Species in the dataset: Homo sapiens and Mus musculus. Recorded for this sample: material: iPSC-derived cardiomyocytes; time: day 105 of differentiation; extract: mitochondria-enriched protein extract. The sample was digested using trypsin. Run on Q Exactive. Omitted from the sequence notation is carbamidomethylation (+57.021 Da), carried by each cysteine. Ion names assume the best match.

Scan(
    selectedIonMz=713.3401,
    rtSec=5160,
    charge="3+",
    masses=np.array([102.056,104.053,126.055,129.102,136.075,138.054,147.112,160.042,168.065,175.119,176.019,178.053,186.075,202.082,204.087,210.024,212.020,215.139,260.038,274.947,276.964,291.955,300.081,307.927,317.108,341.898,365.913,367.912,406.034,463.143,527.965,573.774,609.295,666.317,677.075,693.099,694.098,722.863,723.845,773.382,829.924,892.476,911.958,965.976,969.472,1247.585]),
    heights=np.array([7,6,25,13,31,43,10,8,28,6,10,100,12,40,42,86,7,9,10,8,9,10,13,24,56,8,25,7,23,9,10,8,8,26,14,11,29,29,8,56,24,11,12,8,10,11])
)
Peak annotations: 147.112 is y1, 573.774 is y10++, 609.295 is y11++, 666.317 is y12++, 722.863 is y13++, 773.382 is y14++, 829.924 is y15++, 202.082 is b2, 317.108 is b3, 129.102 is y1-H2O, 300.081 is b3-NH3, 463.143 is b4-NH3, 102.056 is E immonium, 136.075 is Y immonium
Putative peptide: SNDYLTLNAGSQQERDQAK - confident
Modified residues: none | Elemental formula: C87H140N28O35 | Calculated mass: 2137.0036 Da | Bond coverage: 9 of 18 | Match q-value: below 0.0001 | Measured neutral mass: 2136.998 Da | Order not shown by the fragments: S1-N2, G10-A18